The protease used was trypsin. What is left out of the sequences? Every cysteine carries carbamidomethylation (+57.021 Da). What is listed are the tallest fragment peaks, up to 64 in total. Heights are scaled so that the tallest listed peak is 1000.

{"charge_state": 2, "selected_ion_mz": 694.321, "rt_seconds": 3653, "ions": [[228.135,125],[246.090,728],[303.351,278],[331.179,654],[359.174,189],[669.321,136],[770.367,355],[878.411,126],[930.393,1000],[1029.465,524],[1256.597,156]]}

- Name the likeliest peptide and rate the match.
  MGGLVCTSSNAYK (confidence 0.99)

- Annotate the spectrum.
  930.393,y8
246.090,b3
331.179,a4
1029.465,y9
770.367,y7
359.174,b4
1256.597,y12
669.321,y6
228.135,int(GGL)

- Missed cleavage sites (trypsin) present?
  Missed sites: 0.